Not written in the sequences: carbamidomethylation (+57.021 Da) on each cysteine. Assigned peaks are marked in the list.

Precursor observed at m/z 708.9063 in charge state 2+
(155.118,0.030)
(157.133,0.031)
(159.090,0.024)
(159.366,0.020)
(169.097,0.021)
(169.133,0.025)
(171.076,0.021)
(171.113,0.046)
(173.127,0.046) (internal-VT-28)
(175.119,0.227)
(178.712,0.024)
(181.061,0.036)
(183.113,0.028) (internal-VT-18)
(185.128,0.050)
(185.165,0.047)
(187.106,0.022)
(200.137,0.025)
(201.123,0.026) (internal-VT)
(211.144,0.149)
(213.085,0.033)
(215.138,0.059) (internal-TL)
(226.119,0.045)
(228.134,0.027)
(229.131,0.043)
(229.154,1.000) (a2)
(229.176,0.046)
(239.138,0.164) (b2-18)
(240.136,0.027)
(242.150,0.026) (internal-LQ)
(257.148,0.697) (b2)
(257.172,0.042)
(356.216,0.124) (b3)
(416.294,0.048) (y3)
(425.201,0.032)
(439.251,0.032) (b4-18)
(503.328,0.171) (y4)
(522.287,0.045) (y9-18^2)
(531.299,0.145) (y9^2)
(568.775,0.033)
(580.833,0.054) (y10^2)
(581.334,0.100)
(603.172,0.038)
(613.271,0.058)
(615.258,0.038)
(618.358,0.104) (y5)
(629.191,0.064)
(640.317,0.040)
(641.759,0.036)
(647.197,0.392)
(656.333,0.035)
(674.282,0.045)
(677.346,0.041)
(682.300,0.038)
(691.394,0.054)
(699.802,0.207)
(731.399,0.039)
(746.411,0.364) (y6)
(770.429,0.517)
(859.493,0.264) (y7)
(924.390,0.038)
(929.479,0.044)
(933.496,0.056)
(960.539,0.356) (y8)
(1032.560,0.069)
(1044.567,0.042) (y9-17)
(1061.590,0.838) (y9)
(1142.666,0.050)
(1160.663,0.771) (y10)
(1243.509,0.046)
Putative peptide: [Acetyl]-TIVTTLQDSIRK
How sure: high, 99%
Other possibilities: none in contention
Modified residues: acetylation on the N-terminus | Molecular formula: C61H109N17O21 | Error: -0.2 ppm | Share of listed intensity explained: 63%

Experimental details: Material from Homo sapiens was analysed. The sample: material: monocyte culture supernatant (secretome); method: SDS-PAGE in-gel digest, nanoLC-MS/MS Q Exactive HCD, label-free. Protease: trypsin. Method used for fragmentation: HCD.